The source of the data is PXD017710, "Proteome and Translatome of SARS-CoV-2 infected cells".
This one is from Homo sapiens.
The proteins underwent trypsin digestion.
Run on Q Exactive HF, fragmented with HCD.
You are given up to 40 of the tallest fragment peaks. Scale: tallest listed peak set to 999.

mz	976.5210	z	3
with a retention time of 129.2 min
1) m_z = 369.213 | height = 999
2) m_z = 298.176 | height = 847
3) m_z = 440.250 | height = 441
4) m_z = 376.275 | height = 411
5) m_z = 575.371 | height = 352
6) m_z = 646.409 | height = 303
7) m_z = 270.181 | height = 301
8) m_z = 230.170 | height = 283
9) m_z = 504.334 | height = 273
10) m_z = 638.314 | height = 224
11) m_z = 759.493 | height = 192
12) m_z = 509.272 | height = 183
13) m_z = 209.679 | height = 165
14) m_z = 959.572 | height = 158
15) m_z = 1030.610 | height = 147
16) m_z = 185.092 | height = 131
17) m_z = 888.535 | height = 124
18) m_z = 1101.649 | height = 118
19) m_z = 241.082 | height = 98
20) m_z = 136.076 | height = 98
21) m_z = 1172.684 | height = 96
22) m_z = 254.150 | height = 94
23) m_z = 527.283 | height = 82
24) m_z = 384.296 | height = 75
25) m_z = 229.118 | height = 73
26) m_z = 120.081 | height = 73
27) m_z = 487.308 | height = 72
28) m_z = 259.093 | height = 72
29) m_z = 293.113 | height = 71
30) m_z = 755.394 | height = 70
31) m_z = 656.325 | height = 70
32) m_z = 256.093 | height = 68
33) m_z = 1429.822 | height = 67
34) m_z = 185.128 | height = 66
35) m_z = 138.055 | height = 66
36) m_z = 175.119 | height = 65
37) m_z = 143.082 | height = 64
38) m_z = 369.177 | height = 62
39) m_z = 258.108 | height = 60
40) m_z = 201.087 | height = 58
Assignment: [+42.0106]-AAIAASEVLVDSAEEGSLAAAAELAAQK[+229.1629] [very strong]
Precursor mass error: +2.5 ppm
Taxon: Homo sapiens
Precursor neutral mass: 2926.541 Da
Ions assigned: {"376.275": "y1", "504.334": "y2", "575.371": "y3", "646.409": "y4", "759.493": "y5", "888.535": "y6", "959.572": "y7", "1030.610": "y8", "1101.649": "y9", "1172.684": "y10", "1429.822": "y13", "185.092": "b2", "298.176": "b3", "369.213": "b4", "440.250": "b5", "527.283": "b6", "656.325": "b7", "755.394": "b8", "487.308": "y2-17", "509.272": "b6-18", "638.314": "b7-18", "270.181": "a3", "143.082": "internal AA", "185.128": "internal AI", "201.087": "internal AE", "229.118": "internal EV", "241.082": "internal EE-18", "259.093": "internal EE", "230.170": "tag ion"}